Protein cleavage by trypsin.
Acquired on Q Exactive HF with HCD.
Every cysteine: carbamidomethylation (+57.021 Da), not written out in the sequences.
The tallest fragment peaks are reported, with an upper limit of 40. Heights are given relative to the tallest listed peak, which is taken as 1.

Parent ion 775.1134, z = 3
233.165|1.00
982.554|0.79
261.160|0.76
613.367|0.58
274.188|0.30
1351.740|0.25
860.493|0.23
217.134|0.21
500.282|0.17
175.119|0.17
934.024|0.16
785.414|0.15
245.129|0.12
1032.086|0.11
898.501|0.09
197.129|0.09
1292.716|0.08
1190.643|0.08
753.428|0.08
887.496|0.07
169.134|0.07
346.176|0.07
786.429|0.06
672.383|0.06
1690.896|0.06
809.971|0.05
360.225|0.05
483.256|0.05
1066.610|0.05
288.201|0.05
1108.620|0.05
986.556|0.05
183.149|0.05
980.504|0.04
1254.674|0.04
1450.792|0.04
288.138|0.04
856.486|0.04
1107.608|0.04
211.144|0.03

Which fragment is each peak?
175.12	y1
274.19	y2
500.28	y4
613.37	y5
785.41	y7
898.50	y8
1292.72	y12
753.43	y14²⁺
809.97	y15²⁺
860.49	y16²⁺
934.02	y17²⁺
982.55	y18²⁺
1032.09	y19²⁺
261.16	b2
360.23	b3
483.26	y4-NH3
233.17	a2
169.13	internal-VP-CO
183.15	internal-PL-CO
197.13	internal-VP
211.14	internal-PL
217.13	internal-PF-CO
245.13	internal-PF
346.18	internal-PFT
672.38	internal-PFTLGR

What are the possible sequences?
* FIVPFTLGRPSPLLGDLPEVR (secure, 99%)

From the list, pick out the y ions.
y1, y2, y4, y5, y7, y8, y12, y14, y15, y16, y17, y18 and y19.